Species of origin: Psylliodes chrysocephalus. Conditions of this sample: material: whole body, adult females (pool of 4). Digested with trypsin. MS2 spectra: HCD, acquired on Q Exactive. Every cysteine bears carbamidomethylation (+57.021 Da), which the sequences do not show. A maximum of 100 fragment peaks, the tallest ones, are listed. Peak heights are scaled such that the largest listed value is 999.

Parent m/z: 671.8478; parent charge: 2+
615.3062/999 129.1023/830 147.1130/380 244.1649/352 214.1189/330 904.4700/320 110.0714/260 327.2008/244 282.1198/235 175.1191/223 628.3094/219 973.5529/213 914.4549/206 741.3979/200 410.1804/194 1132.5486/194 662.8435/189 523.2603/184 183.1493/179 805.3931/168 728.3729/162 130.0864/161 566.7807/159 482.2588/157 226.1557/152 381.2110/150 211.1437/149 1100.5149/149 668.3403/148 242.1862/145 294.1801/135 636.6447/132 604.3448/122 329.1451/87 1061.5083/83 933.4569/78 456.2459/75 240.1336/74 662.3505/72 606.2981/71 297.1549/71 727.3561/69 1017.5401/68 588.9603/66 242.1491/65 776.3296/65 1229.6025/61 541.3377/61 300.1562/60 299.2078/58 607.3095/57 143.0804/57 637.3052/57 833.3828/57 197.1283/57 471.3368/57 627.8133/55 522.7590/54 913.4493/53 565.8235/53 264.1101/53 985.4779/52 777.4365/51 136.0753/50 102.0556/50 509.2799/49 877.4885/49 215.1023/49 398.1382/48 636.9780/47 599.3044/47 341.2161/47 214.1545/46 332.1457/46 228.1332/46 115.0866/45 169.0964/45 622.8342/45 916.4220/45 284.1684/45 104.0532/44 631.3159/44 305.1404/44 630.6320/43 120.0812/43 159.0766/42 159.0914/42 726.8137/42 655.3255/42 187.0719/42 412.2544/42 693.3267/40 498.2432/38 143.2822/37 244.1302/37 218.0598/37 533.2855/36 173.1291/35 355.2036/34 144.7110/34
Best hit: LPAQQHWTSFK
Estimated confidence: secure, 99%
Molecular formula: C63H91N17O16; Precursor error: -1.4 ppm; Matched intensity: 41%; Precursor neutral mass: 1341.681 Da; Order taken from the database: none
What each peak is:
mz,ion
110.0714,imm. H
120.0812,imm. F
129.1023,y1-18
130.0864,y1-17
147.1130,y1
159.0914,imm. W
183.1493,a2
211.1437,b2
294.1801,y2
297.1549,internal-PAQ
381.2110,y3
482.2588,y4
566.7807,y9^2+
606.2981,y10-18^2+
615.3062,y10^2+
662.8435,parent-18^2+
668.3403,y5
805.3931,y6
916.4220,y7-17
933.4569,y7
1061.5083,y8
1132.5486,y9
1229.6025,y10